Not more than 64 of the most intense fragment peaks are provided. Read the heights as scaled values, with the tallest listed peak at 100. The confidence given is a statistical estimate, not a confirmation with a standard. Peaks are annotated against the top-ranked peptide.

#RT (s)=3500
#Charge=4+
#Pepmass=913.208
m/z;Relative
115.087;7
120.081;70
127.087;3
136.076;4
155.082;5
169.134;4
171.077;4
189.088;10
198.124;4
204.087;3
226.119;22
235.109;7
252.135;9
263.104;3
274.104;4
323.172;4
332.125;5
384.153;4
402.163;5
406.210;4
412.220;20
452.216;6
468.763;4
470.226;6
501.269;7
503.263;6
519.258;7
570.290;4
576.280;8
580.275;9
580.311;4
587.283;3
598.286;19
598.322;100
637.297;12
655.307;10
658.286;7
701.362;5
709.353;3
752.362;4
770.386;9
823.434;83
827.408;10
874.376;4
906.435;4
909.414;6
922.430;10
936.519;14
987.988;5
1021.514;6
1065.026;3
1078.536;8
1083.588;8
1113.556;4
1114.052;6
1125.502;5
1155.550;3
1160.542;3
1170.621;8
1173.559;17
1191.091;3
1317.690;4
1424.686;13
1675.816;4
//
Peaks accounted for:
501.269,y_4
598.322,y_5
823.434,y_7
412.220,y_7(2+)
936.519,y_8
468.763,y_8(2+)
1083.588,y_9
1170.621,y_10
1317.690,y_11
987.988,y_18(2+)
1065.026,y_20(2+)
1113.556,y_21(2+)
274.104,b_3
402.163,b_5
598.286,b_7
655.307,b_8
752.362,b_9
906.435,b_11
1173.559,b_14
1424.686,b_17
1675.816,b_20
580.311,y_5-18
709.353,y_6-17
384.153,b_5-18
580.275,b_7-18
637.297,b_8-18
1155.550,b_14-18
570.290,a_7
127.087,GP-28 internal
155.082,GP internal
171.077,P(+15.99)G internal
198.124,PQ-28 internal
226.119,PQ internal
235.109,FS internal
252.135,GPP internal
263.104,FD internal
323.172,PQP internal
406.210,PGPPG internal
452.216,PPQE internal
503.263,PPGPPG internal
519.258,PPGPP(+15.99)G internal
120.081,Imm-F
1114.052,y_21(2+) 13C
What it could be:
1. TGDAGPVGPPGPP(+15.99)GPPGPPGPPSGGFDFSFLPQPPQEK - speculative
2. TGDAGPVGPP(+15.99)GPPGPPGPPGPPSGGFDFSFLPQPPQEK - speculative
Observed mass: 3648.803 Da

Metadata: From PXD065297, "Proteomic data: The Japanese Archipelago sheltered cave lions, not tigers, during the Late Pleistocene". Recorded for this sample: organism: Panthera tigris; material: bone; setting: modern museum specimen; extract: ammonium bicarbonate extraction, trypsin digestion. Digestion enzyme: trypsin. Mass spectrometer Orbitrap Exploris 480, fragmentation HCD.